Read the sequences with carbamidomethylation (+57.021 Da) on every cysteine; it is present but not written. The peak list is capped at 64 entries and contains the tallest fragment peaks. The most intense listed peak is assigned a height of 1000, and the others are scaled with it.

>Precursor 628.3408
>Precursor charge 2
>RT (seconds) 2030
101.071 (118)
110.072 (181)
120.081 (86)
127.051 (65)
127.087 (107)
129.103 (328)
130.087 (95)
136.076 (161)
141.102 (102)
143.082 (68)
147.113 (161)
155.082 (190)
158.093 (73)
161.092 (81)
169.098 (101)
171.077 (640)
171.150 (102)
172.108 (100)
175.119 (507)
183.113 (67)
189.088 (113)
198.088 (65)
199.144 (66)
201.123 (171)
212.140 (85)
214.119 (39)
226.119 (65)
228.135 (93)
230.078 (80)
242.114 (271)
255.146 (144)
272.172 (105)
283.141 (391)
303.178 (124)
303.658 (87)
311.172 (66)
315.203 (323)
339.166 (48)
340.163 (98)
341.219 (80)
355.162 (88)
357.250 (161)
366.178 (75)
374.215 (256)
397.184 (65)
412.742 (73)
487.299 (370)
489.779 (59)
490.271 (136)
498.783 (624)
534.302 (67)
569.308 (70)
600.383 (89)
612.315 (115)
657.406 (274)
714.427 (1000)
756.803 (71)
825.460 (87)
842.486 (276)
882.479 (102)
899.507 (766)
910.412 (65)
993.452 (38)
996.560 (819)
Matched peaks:
  714.427 y7
  996.560 y10
  899.507 y9
  171.077 b2-H2O
  498.783 y10++
  175.119 y1
  283.141 internal PGQ
  487.299 y4
  842.486 y8
  657.406 y6
  242.114 b3-H2O
  374.215 y3
  155.082 internal PG
  490.271 y10-NH3++
  303.178 y2
  101.071 imm Q
  189.088 b2
  127.087 internal PG-CO
  141.102 internal AP-CO
  169.098 internal AP
  340.163 internal PGQG
  228.135 internal GGI
  600.383 y5
  825.460 y8-NH3
  161.092 a2
  341.219 internal GGIL
  158.093 y1-NH3
  569.308 y12-NH3++
  534.302 y11++
  226.119 internal APG
  397.184 internal PGQGG
  339.166 b4-H2O
Assignment: TSAPGQGGILAQR
Confidence in the match: confident
Monoisotopic mass: 1254.6680 Da; Explained intensity: 70%; Cleavage: one end was not made by the enzyme; Residues whose order the peaks leave open: T1-S2

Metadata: The sample: material: SDS-PAGE gel band of immunoprecipitate; treatment: immunoprecipitation with monoclonal antibody; extract: antibody pull-down, in-gel digest. Peptides were generated by digestion with trypsin. Fragmentation type: HCD.